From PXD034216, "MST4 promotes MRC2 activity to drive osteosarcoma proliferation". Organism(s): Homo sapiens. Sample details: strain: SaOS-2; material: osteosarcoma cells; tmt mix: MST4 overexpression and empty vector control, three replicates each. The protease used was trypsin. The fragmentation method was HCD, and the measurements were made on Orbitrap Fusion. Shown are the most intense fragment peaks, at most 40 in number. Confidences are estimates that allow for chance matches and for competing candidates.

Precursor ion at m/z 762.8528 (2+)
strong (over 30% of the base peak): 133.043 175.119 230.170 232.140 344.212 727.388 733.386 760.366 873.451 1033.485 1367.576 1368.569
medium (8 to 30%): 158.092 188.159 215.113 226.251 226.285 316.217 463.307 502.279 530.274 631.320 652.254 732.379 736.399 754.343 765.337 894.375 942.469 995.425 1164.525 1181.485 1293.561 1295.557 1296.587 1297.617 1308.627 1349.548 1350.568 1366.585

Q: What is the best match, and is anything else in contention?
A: [TMT6plex]-NGETELC[Carbamidomethyl]MEGR (confidence 99%)

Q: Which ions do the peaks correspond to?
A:
ion	m/z
whole tag	230.17
y2	232.14
b5	760.37
b6	873.45
y1	175.12
b1	344.21
imm C(cam)	133.04
b7	1033.49
y6	765.34
b3	530.27
y10	1181.49
precursor-17(2+)	754.34
b10	1350.57
y1-17	158.09
y8	995.43
y2-17	215.11
a1	316.22
b4	631.32
a3	502.28
y7	894.38
b9	1293.56
y5	652.25
b8	1164.53

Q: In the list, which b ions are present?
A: b1, b3, b4, b5, b6, b7, b8, b9 and b10.

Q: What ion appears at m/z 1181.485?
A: Assignment for m/z 1181.485: y10, i.e. the last 10 residues (GETELCMEGR), charge 1+.

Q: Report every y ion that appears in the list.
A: y1, y2, y5, y6, y7, y8 and y10.

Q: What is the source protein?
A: Activator of 90 kDa heat shock protein ATPase homolog 1 (AHSA1, O95433), residues 295 to 305.